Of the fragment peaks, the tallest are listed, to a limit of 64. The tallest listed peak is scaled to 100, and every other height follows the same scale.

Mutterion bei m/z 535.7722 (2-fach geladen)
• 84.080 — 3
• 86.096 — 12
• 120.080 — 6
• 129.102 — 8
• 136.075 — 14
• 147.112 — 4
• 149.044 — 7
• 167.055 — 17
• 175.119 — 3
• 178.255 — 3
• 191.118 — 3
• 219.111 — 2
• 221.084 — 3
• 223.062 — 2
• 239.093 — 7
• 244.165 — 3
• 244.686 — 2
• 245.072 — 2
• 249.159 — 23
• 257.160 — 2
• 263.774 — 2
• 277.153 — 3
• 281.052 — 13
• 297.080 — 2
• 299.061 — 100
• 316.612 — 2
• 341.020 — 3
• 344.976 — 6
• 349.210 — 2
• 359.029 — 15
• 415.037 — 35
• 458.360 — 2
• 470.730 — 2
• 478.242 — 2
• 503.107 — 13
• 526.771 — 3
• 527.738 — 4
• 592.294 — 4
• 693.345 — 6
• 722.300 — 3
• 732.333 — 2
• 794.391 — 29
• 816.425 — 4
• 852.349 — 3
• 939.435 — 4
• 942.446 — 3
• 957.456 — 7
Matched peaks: 147.112 y(1); 349.210 y(3); 478.242 y(4); 592.294 y(5); 693.345 y(6); 794.391 y(7); 957.456 y(8); 277.153 b(2); 129.102 y(1)-H2O; 939.435 y(8)-H2O; 249.159 a(2); 526.771 prec-H2O 2+; 84.080 imm(K-NH3); 86.096 imm(L/I); 136.075 imm(Y)
Top candidate: IYTTNETTK
Certainty: 0.99
Share of listed intensity explained: 31%
Cleavages seen: 7 of 8
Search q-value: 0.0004
Precursor neutral mass: 1069.530 Da
Order not shown by the fragments: none

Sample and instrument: Sample conditions: organism: Saccharomyces cerevisiae. Digestion of the proteins employed trypsin. Method used for fragmentation: HCD.